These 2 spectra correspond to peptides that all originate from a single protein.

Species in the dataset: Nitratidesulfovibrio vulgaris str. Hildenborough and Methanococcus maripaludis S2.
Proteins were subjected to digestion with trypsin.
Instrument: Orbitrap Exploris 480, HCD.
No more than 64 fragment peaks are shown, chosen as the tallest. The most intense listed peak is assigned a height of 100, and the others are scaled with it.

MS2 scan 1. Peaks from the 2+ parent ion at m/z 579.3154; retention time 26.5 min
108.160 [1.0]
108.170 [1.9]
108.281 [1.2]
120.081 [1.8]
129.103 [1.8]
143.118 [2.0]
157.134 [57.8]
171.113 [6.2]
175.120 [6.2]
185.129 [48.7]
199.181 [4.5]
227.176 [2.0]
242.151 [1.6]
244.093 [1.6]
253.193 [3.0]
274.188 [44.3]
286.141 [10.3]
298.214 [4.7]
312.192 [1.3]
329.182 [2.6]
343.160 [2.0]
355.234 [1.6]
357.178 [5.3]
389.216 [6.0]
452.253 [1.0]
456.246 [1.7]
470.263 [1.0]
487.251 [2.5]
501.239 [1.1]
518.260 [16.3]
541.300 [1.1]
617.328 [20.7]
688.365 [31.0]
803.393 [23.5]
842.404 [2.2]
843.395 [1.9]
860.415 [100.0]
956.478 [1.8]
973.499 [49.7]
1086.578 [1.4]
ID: ALLGDAVEDVR - near certain, 99%
Peak annotations: y1 at 175.12 | y2 at 274.19 | y3 at 389.22 | y4 at 518.26 | y5 at 617.33 | y6 at 688.37 | y7 at 803.39 | y8 at 860.42 | y9 at 973.50 | y9 2+ at 487.25 | y10 at 1086.58 | b2 at 185.13 | b3 at 298.21 | b4 at 355.23 | b5 at 470.26 | b6 at 541.30 | y8-H2O at 842.40 | y8-NH3 at 843.40 | y9-NH3 at 956.48 | b5-H2O at 452.25 | a2 at 157.13 | LG-CO internal at 143.12 | LG internal at 171.11 | LL-CO internal at 199.18 | LL internal at 227.18 | GDA internal at 244.09 | LGD internal at 286.14 | GDAV internal at 343.16 | LGDA internal at 357.18

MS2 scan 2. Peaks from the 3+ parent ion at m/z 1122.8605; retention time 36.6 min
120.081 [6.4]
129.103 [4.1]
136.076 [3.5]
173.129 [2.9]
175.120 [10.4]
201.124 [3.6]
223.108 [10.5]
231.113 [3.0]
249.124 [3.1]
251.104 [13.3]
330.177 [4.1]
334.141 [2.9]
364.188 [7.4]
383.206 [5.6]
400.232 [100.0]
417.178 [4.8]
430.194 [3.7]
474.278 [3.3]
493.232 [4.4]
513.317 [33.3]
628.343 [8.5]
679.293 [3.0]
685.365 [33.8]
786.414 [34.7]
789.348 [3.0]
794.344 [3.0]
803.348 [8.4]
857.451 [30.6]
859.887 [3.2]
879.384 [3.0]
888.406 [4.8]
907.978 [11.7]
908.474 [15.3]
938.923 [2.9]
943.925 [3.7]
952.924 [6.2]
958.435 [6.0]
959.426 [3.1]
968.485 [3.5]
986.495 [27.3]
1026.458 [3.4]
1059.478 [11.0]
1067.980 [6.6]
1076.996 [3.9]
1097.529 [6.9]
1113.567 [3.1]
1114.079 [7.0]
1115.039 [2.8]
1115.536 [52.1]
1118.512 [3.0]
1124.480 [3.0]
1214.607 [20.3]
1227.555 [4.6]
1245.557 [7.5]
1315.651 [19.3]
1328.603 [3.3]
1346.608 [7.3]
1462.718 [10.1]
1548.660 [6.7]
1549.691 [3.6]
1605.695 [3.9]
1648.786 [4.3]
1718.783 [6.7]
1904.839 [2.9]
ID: SYIEGEAAHTWTSDGLGEFTVEEATGDIPQR - near certain, 99%
Peak annotations: y1 at 175.12 | y3 at 400.23 | y4 at 513.32 | y5 at 628.34 | y6 at 685.37 | y7 at 786.41 | y8 at 857.45 | y9 at 986.50 | y10 at 1115.54 | y11 at 1214.61 | y12 at 1315.65 | y13 at 1462.72 | y15 at 1648.79 | b2 at 251.10 | b3 at 364.19 | b4 at 493.23 | b6 at 679.29 | b9 at 958.44 | b10 at 1059.48 | b11 at 1245.56 | b12 at 1346.61 | b14 at 1548.66 | b15 at 1605.70 | b15 2+ at 803.35 | b16 at 1718.78 | b16 2+ at 859.89 | b17 2+ at 888.41 | b18 at 1904.84 | b18 2+ at 952.92 | b19 2+ at 1026.46 | y3-NH3 at 383.21 | y9-H2O at 968.49 | y10-H2O at 1097.53 | b11-H2O at 1227.56 | b12-H2O at 1328.60 | b15-H2O 2+ at 794.34 | b18-H2O 2+ at 943.93 | b20-H2O 2+ at 1067.98 | a2 at 223.11 | TV-CO internal at 173.13 | TV internal at 201.12 | FT-H2O internal at 231.11 | FT internal at 249.12 | GEF internal at 334.14 | imm F at 120.08 | imm Y at 136.08

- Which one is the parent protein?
  Chaperone protein HtpG (htpG, Q728G0, Nitratidesulfovibrio vulgaris).

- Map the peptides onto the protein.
  SYIEGEAAHTWTSDGLGEFTVEEATGDIPQR (148-178), ALLGDAVEDVR (516-526).

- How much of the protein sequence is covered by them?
  They cover 7% of the protein, 42 of its 637 residues.